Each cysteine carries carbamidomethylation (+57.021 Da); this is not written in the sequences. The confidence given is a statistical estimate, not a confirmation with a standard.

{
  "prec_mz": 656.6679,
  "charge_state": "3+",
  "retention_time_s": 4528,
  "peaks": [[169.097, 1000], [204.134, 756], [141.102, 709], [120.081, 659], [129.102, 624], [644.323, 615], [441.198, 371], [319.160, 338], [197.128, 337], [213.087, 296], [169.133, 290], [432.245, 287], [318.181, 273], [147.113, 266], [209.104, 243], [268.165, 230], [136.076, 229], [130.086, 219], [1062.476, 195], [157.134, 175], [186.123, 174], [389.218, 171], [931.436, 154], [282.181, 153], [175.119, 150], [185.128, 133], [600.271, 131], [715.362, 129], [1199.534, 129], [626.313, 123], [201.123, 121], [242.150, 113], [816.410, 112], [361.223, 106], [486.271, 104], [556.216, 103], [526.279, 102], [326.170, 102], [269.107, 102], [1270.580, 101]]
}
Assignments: 147.113 [y1 +K], 204.134 [y2 +G], 319.160 [y3 +D], 432.245 [y4 +L], 644.323 [y6 +PD], 715.362 [y7 +A], 816.410 [y8 +T], 931.436 [y9 +D], 1062.476 [y10 +M], 1199.534 [y11 +H], 600.271 [y11++], 1270.580 [y12 +A], 197.128 [b2 +VP], 268.165 [b3 +A], 129.102 [y1-H2O], 130.086 [y1-NH3], 186.123 [y2-H2O], 626.313 [y6-H2O], 169.133 [a2], 141.102 [int PA-CO], 157.134 [int AI-CO], 169.097 [int PA], 185.128 [int AI], 209.104 [int AH], 213.087 [int PD], 242.150 [int AIG], 269.107 [int HM], 282.181 [int PAI], 318.181 [int IGF], 326.170 [int PDL], 389.218 [int AIGF], 441.198 [int PDLD], 486.271 [int PAIGF], 120.081 [imm F]
Putative peptide: VPAIGFIAHMDTAPDLDGK
Estimated confidence: almost certain, 99%
Modified residues: none
Molecular formula: C88H138N22O27S
Calculated mass: 1966.9822 Da
Error: -0.2 ppm
Share of listed intensity explained: 92%
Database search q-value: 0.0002
Protein match: Peptidase T (pepT, Q73P74)
Residues: 68-86
Order not fixed by the main ion series: V1-P2, I4-I7, P14-D15

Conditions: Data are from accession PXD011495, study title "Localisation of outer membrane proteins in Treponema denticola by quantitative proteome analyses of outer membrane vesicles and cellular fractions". The sample is from Treponema denticola ATCC 35405. Recorded for this sample: strain: ATCC 35405. Proteolysis was carried out with trypsin. Instrument of acquisition: Q Exactive.